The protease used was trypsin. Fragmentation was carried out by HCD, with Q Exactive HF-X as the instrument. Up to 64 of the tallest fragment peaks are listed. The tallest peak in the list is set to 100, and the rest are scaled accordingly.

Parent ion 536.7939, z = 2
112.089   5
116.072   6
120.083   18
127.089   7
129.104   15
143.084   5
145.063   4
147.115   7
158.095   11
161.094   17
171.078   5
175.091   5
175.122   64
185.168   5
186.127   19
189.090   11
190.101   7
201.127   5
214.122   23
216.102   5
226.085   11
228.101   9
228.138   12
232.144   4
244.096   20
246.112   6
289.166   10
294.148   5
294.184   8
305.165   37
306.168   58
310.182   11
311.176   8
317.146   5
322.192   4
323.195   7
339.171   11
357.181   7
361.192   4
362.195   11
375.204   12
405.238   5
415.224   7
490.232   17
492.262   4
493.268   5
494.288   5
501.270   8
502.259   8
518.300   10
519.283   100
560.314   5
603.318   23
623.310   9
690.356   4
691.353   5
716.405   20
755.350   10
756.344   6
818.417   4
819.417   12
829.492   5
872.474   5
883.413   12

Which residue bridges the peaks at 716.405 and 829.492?
The residue matching the gap of 113.087 is leucine or isoleucine (L/I), residue mass 113.084.

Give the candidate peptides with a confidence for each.
ENILIDGGNK
Confidence: 0.99
Alternatives: n/a

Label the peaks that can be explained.
y6 (603.318), b2 (244.096), y7 (716.405), y5 (490.232), y1-H2O (129.104), y4 (375.204), b3-H2O (339.171), b2-H2O (226.085), y1 (147.115), b3 (357.181), y8 (829.492), a2 (216.102)

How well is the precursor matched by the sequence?
Compared with the calculated m/z (536.7853), the error amounts to +16.0 ppm.

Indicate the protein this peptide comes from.
MBL fold metallo-hydrolase (CNY62_11615, A0A1D2LHJ4, Brochothrix thermosphacta), residues 49 to 58.

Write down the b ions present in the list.
b2 and b3.